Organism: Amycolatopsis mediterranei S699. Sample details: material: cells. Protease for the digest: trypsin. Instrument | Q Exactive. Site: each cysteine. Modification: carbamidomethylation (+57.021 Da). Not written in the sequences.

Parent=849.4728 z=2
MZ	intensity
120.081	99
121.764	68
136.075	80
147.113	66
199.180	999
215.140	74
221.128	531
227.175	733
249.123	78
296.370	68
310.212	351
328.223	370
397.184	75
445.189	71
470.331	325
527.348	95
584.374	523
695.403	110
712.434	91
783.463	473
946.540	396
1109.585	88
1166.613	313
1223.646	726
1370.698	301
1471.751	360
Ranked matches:
- IITFGGYYAQGGPLLK, 90%
PTMs: none
Chemical formula: C82H124N18O21
Monoisotopic mass: 1696.9188 Da
Precursor mass error: +7.2 ppm
Matched intensity: 96%
Bond coverage: 12 of 15
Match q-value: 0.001
Protein: Branched-chain amino acid ABC transporter periplasmic protein (RAM_31480, A0A9R0UBG1)
Position in protein: 225-240
Protein's organism: Amycolatopsis mediterranei
Specificity: one end was not made by the enzyme
Peak labels: y1 at 147.113 | y4 at 470.331 | y5 at 527.348 | y6 at 584.374 | y7 at 712.434 | y8 at 783.463 | y9 at 946.540 | y10 at 1109.585 | y11 at 1166.613 | y12 at 1223.646 | y13 at 1370.698 | y14 at 1471.751 | b2 at 227.175 | b3 at 328.223 | y7-NH3 at 695.403 | b3-H2O at 310.212 | a2 at 199.180 | int. IT at 215.140 | int. TF-CO at 221.128 | int. TF at 249.123 | imm F at 120.081 | imm Y at 136.075